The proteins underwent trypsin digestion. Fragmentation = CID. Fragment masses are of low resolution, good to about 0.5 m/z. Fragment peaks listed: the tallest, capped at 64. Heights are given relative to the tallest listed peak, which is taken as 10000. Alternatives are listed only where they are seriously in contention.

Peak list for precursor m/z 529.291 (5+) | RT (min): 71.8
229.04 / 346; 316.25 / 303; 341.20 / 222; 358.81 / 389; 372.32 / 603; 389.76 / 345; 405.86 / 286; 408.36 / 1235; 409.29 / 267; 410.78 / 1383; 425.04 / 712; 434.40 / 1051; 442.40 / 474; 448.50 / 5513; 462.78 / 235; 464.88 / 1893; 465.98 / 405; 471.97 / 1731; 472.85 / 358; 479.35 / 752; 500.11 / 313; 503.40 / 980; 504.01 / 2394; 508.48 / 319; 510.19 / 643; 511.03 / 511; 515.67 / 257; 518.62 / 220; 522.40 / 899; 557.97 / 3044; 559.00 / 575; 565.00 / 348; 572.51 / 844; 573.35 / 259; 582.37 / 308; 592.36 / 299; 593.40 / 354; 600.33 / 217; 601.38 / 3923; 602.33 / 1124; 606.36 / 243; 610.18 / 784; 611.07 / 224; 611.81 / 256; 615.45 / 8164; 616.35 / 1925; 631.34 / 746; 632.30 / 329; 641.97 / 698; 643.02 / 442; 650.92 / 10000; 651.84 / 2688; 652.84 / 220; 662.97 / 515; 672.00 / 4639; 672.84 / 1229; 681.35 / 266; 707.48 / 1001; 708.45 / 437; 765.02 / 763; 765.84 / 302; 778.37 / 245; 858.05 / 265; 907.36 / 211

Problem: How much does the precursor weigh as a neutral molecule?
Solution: In daltons, 2641.419, from (m/z − 1.00728) × 5.

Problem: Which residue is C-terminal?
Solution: It is arginine (R).

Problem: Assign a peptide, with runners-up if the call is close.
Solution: KVFNHC(cam)LTGSGVIDWLVSNKLVR
Match confidence: 0.99

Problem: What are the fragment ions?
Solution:
mz,ion
408.36,y7^2+
434.40,b12^3+
448.50,y11^3+
464.88,y8^2+
471.97,b13^3+
557.97,y9^2+
601.38,b11^2+
615.45,y10^2+
650.92,b12^2+
672.00,y11^2+
707.48,b13^2+
765.02,b14^2+
858.05,b15^2+

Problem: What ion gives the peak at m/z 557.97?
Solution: You are looking at y9^2+ at m/z 557.97, which corresponds to the last 9 residues (WLVSNKLVR), charge 2+.

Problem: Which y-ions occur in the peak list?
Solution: y7, y8, y9, y10 and y11.

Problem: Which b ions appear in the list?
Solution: b11, b12, b13, b14 and b15.